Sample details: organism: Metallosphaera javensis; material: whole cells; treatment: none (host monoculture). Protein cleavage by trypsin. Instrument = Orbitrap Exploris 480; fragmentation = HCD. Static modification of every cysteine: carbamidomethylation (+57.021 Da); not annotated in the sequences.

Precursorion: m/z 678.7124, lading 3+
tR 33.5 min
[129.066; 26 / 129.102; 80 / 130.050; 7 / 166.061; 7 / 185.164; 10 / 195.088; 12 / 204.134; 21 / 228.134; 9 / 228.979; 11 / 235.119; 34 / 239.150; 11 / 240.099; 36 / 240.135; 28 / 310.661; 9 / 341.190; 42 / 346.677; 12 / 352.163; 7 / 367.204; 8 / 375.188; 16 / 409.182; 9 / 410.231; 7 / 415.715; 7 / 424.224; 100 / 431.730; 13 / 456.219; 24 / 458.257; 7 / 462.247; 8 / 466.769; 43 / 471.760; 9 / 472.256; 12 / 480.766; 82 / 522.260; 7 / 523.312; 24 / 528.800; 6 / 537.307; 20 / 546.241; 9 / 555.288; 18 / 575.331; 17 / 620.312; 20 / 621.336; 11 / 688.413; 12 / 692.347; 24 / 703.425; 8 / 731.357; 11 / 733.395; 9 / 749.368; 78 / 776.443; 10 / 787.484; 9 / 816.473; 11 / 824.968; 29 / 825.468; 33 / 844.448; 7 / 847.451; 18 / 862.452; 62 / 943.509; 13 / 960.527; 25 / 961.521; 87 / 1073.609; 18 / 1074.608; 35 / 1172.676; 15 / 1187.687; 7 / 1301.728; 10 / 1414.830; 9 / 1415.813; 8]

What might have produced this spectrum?
(ac)-SQKPHLNLIVIGHVDHGK [99%]

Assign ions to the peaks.
129.102 [y(1)-H2O]; 130.050 [b(1)]; 195.088 [internal GH]; 204.134 [y(2)]; 228.134 [internal LN]; 235.119 [internal PH]; 240.099 [b(2)-H2O]; 310.661 [b(5) 2+]; 341.190 [y(3)]; 346.677 [y(6) 2+]; 352.163 [internal HVD]; 367.204 [b(6) 2+]; 375.188 [y(7) 2+]; 409.182 [internal GHVD]; 415.715 [b(7)-NH3 2+]; 424.224 [b(7) 2+]; 431.730 [y(8) 2+]; 456.219 [y(4)]; 462.247 [internal PHLN]; 471.760 [b(8)-H2O 2+]; 472.256 [b(8)-NH3 2+]; 480.766 [b(8) 2+]; 528.800 [b(9)-NH3 2+]; 537.307 [b(9) 2+]; 555.288 [y(5)]; 575.331 [internal PHLNL]; 620.312 [b(5)]; 688.413 [internal PHLNLI]; 692.347 [y(6)]; 731.357 [y(7)-H2O]; 733.395 [b(6)]; 749.368 [y(7)]; 776.443 [y(14) 2+]; 824.968 [y(15) 2+]; 825.468 [y(15) 2+ isotope]; 844.448 [y(8)-H2O]; 862.452 [y(8)]; 960.527 [b(8)]; 961.521 [y(9)]; 1073.609 [b(9)]; 1074.608 [y(10)]; 1172.676 [b(10)]; 1187.687 [y(11)]; 1301.728 [y(12)]

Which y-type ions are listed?
y2, y3, y4, y5, y6, y7, y8, y9, y10, y11, y12, y14 and y15.

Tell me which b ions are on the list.
b1, b5, b6, b7, b8, b9 and b10.

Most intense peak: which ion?
The signal at m/z 424.224 corresponds to b(7) 2+, namely the first 7 residues (SQKPHLN), charge 2+.

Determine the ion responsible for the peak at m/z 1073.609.
At m/z 1073.609: b(9), corresponding to the first 9 residues (SQKPHLNLI), charge 1+.